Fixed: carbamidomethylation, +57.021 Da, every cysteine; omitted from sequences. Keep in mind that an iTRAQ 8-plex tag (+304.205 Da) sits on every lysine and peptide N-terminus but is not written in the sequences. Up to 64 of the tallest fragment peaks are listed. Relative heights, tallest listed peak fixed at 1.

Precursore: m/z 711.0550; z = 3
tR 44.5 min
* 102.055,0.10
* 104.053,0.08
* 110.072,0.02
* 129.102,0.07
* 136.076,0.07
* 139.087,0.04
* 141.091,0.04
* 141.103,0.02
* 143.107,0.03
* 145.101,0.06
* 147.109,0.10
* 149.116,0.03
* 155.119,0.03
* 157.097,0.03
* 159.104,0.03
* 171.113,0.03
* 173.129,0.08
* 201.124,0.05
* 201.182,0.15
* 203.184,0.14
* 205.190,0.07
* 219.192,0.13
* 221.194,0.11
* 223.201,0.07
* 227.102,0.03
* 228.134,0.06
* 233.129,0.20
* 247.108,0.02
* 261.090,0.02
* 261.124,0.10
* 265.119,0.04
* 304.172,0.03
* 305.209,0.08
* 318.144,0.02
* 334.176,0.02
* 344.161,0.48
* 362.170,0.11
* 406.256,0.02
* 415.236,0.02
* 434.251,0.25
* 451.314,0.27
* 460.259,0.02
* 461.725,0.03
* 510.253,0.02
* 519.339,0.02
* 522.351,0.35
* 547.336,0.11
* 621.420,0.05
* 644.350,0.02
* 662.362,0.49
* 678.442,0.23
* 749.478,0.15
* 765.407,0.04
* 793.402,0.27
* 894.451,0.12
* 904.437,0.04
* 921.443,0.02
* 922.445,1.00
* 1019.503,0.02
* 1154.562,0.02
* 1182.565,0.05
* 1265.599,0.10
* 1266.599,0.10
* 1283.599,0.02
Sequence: ELDMEPYTVAGVAK
Confidence in the match: 99%
Modifications: only the fixed ones
Calculated mass: 2130.1492 Da
Error: -2.8 ppm
Protein's organism: Capra hircus
Assignments: [(922.445, "b5"), (662.362, "b3"), (344.161, "PYT-18 internal"), (522.351, "y2"), (451.314, "y1"), (793.402, "b4"), (434.251, "b1"), (678.442, "y4"), (233.129, "PY-28 internal"), (749.478, "y5"), (894.451, "a5"), (547.336, "b2"), (362.170, "PYT internal"), (1266.599, "b8-18 isotope"), (1265.599, "b8-18"), (261.124, "PY internal"), (102.055, "immonium E"), (104.053, "immonium M"), (173.129, "TV-28 internal"), (305.209, "cleaved tag"), (136.076, "immonium Y"), (129.102, "GV-28 internal"), (228.134, "VAG internal"), (201.124, "TV internal"), (1182.565, "b7"), (621.420, "y3"), (765.407, "a4"), (904.437, "b5-18"), (171.113, "VA internal"), (227.102, "EP internal"), (157.097, "GV internal"), (261.090, "ME internal"), (1154.562, "a7"), (1019.503, "b6"), (519.339, "a2"), (1283.599, "b8"), (644.350, "b3-18"), (406.256, "a1")]

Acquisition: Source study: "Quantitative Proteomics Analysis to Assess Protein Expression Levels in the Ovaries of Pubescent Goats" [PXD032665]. Source organism: Capra hircus. Conditions of this sample: strain: Anhui white goat; material: ovary; itraq mix: prepubertal and pubertal ovaries. Digestion protease: trypsin. Spectra from Q Exactive HF.